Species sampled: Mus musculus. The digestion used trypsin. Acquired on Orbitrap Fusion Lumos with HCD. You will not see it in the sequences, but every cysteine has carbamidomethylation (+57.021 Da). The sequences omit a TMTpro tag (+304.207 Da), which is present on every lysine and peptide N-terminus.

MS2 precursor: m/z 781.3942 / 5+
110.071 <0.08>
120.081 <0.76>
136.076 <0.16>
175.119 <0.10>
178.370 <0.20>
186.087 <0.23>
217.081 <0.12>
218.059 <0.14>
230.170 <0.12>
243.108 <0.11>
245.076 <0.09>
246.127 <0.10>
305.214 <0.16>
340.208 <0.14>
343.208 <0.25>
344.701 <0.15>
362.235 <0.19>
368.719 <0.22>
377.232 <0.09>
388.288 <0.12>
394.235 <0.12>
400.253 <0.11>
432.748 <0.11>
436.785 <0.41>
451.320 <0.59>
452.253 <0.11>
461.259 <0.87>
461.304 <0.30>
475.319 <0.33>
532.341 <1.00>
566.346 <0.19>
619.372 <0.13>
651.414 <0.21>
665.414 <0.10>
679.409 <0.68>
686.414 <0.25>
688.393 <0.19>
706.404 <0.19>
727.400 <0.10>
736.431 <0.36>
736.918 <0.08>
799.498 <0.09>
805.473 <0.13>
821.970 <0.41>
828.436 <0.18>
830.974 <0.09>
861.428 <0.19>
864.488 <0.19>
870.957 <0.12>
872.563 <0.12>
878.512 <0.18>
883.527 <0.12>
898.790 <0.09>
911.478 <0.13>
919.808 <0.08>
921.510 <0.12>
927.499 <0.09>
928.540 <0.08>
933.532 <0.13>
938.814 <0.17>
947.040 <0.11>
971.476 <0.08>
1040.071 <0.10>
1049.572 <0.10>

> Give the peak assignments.
ion	m/z
y1	175.119
y3	343.208
y5	872.563
y5^2+	436.785
y12^2+	870.957
y13^2+	927.499
y21^3+	898.790
b1	362.235
b2	475.319
b3	532.341
b4	679.409
b5	736.431
b6	864.488
b7	921.510
b9	1049.572
y10-H3PO4^2+	736.918
y12-H3PO4^2+	821.970
y13-H3PO4^2+	878.512
y14-H3PO4^2+	947.040
y16-H3PO4^2+	1040.071
a4	651.414
int GQ	186.087
int TD	217.081
int GC	218.059
int GQG	243.108
Imm-H	110.071
Imm-F	120.081
cleaved tag	305.214

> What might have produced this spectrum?
1. GIGFGQGAGCLSTDTGEHLGLQFQQS[Phospho]PKPAR	near certain

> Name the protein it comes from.
Cysteine and glycine-rich protein 3 (Csrp3, P50462), residues 70 to 100.

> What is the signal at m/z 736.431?
m/z: 736.431 | Ion: b5 | Description: the first 5 residues (GIGFG), charge 1+